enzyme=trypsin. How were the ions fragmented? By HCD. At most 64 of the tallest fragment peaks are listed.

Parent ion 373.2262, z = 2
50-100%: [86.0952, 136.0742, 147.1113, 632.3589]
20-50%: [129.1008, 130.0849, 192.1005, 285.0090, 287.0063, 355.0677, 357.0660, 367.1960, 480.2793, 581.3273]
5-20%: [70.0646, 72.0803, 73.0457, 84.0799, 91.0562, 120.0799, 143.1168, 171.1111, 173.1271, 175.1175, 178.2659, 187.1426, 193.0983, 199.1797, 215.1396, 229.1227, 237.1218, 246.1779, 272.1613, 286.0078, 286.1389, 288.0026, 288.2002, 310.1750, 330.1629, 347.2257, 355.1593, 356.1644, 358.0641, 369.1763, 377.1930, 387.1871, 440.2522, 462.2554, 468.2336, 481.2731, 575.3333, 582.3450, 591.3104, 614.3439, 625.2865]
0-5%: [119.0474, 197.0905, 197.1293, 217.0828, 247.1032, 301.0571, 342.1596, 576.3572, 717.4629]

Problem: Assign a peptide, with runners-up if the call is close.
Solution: LGIDTVK
Posterior probability: 0.99

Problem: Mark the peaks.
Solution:
mz,ion
72.0803,immonium V
84.0799,immonium K-NH3
86.0952,immonium L/I
129.1008,y1-H2O
130.0849,y1-NH3
143.1168,a2
147.1113,y1
171.1111,b2
246.1779,y2
286.1389,int(GID)
330.1629,int(IDT)
347.2257,y3
462.2554,y4
575.3333,y5
581.3273,b6-H2O
614.3439,y6-H2O
632.3589,y6

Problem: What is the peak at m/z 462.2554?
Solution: Ion: y4. m/z: 462.2554. Corresponds to the last 4 residues (DTVK), charge 1+.

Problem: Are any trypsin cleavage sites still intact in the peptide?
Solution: Missed sites: 0.

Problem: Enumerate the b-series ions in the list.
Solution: b2.

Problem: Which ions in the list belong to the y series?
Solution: y1, y2, y3, y4, y5 and y6.